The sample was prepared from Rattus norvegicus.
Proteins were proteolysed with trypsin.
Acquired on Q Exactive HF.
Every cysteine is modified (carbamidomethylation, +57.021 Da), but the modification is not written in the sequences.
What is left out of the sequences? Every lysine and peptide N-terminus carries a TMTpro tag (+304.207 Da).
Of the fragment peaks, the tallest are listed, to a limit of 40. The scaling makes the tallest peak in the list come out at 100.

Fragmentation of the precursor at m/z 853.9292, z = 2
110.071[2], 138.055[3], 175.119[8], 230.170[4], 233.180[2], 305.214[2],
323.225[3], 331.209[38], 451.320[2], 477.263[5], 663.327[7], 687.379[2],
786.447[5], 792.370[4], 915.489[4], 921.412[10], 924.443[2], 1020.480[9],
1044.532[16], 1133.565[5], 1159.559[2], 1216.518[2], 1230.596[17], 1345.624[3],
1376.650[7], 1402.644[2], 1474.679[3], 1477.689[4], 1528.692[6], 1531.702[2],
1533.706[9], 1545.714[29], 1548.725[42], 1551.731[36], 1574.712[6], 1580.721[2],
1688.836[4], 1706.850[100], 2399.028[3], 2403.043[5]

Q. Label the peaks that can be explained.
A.
mz,ion
175.119,y1
305.214,tag ion
331.209,y3
477.263,b2
663.327,b4
687.379,y6
786.447,y7
792.370,b5
915.489,y8
921.412,b6
1020.480,b7
1044.532,y9
1133.565,b8
1159.559,y10
1230.596,y11
1345.624,y12
1376.650,b10
1706.850,precursor

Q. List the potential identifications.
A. GDADEEVIQDGVR - 99%

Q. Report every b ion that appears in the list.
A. b2, b4, b5, b6, b7, b8 and b10.

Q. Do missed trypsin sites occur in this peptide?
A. Missed cleavages: none.

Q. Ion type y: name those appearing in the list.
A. y1, y3, y6, y7, y8, y9, y10, y11 and y12.